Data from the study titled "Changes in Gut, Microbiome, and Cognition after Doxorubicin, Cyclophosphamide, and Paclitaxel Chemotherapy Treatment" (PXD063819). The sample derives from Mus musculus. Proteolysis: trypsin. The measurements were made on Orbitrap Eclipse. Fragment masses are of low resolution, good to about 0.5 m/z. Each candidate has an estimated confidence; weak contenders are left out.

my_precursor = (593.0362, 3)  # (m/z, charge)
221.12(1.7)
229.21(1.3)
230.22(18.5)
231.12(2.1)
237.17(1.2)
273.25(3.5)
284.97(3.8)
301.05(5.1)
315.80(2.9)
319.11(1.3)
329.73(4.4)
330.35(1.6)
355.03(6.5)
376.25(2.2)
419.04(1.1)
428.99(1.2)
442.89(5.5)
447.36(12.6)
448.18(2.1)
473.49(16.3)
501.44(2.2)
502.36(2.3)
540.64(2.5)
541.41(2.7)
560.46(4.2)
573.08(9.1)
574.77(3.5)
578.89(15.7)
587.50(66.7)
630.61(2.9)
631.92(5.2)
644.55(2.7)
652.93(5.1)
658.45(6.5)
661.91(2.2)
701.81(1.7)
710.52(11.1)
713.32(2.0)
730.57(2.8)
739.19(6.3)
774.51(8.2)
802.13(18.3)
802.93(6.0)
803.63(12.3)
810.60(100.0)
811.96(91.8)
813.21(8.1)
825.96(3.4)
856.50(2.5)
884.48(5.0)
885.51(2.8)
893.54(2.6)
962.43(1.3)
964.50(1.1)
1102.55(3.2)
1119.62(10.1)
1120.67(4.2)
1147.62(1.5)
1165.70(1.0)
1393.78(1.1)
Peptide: (tmt)-AK(tmt)PEYTRPK(tmt)
Match probability: 0.99
Chemical formula: C73[13C]12H140N17[15N]3O20
Theoretical neutral mass: 1776.0866 Da
Bond coverage: 6 of 8
Protein match: Calcium-activated chloride channel regulator 1 (Clca1, Q9D7Z6)
Measured neutral mass: 1776.087 Da
Order not fixed by the main ion series: P3-E4, Y5-T6
What each peak is:
mz,ion
273.25,a1
301.05,b1
329.73,b2(2+)
376.25,y1
442.89,b4(2+)
447.36,y5(2+)
473.49,y2
560.46,y7(2+)
574.77,b6(2+)
652.93,b7(2+)
658.45,b2
739.19,y8(2+)
884.48,b4
885.51,b4 M+1
893.54,y5
1102.55,y7-NH3
1119.62,y7
1120.67,y7 M+1